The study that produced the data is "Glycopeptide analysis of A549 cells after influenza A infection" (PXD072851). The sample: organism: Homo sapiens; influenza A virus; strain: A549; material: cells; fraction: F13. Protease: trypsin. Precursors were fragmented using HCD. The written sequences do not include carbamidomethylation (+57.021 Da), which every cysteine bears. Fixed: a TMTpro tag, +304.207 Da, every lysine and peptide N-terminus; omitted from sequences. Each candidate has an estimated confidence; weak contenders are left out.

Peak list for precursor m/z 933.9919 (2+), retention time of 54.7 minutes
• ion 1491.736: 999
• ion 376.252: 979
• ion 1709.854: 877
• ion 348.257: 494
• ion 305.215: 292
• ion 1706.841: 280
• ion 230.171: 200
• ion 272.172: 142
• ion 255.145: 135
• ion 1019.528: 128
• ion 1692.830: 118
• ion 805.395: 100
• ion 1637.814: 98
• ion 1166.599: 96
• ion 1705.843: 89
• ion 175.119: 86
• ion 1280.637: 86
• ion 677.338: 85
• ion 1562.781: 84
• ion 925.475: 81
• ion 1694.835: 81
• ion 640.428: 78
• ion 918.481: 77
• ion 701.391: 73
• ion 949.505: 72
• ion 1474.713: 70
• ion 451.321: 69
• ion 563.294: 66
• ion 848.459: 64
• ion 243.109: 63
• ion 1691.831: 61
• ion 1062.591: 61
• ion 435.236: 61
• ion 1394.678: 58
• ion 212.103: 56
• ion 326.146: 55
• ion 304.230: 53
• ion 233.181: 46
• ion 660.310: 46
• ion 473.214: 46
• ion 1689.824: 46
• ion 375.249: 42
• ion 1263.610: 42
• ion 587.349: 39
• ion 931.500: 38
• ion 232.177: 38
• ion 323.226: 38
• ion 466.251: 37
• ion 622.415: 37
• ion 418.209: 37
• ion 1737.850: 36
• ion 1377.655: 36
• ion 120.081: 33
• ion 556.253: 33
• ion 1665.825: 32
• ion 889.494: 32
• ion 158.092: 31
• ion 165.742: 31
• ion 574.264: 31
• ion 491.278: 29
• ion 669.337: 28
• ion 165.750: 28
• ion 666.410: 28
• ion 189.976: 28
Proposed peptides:
#1 APNNFTIQNQYPR, 99%
Matched intensity: 64% | Bonds covered: 12 of 12 | From protein: Retrotransposon-derived protein PEG10 (PEG10, Q86TG7) | Location: 599-611 | Organism: Homo sapiens | Neutral mass: 1865.969 Da | Residues the ladder does not order: none
Fragment assignments: 120.081 imm(F), 158.092 y1-NH3, 175.119 y1, 212.103 internal PN, 243.109 internal QN, 255.145 y2-NH3, 272.172 y2, 305.215 cleaved tag, 326.146 internal PNN, 348.257 a1, 376.252 b1, 418.209 y3-NH3, 435.236 y3, 473.214 internal PNNF, 563.294 y4, 574.264 internal PNNFT, 587.349 b3, 660.310 y5-NH3, 677.338 y5, 701.391 b4, 805.395 y6, 848.459 b5, 918.481 y7, 925.475 parent-NH3^2, 931.500 b6-H2O, 949.505 b6, 1019.528 y8, 1062.591 b7, 1166.599 y9, 1263.610 y10-NH3, 1280.637 y10, 1377.655 y11-NH3, 1394.678 y11, 1474.713 y12-NH3, 1491.736 y12